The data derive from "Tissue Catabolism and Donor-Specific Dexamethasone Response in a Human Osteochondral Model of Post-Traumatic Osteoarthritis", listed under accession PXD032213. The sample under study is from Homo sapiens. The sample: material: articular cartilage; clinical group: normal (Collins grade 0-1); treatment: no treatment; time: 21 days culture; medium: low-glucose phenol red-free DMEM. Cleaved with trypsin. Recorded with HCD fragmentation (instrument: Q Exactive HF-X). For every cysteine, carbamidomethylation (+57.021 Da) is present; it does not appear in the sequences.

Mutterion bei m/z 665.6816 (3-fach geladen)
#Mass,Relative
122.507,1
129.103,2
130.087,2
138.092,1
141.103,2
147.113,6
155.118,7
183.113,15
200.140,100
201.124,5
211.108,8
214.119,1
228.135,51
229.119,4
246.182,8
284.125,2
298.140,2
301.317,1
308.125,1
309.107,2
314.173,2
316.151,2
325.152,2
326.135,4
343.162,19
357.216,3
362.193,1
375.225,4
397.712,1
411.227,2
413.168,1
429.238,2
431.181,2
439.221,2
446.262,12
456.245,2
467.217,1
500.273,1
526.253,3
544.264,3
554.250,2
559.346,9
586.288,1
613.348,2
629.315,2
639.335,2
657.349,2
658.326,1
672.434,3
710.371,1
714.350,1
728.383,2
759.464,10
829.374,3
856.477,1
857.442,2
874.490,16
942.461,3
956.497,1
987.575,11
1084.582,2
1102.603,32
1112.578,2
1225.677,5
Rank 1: INVNVNSAAGLLDQFYEK, probability 0.90
PTMs: none | Monoisotopic mass: 1994.0109 Da | Bond coverage: 8 of 17 | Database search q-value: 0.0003 | From protein: Sushi repeat-containing protein SRPX2 (SRPX2, O60687) | Position in protein: 324-341 | Taxon: Homo sapiens | Observed mass: 1994.023 Da | Stretches of unproven order: I1-N2, V3-A9, G10-L11, Y16-E17
Fragment matches:
a2	200.14
b2	228.14
b2-17	211.11
y1	147.11
internal LD-28	201.12
internal LD	229.12
y6	829.37
y7	942.46
y3	439.22
y1-18	129.10
y1-17	130.09
y9	1112.58
y4	586.29
y5	714.35
internal NV	214.12
Probable second peptide in the scan: NLDLDSIIAEVK (2+), giving y2 246.18, b3 343.16, y3 375.23, y4 446.26, b4 456.25, y5 559.35, y6 672.43, y7 759.46, y8 874.49, y9 987.58, y10 1102.60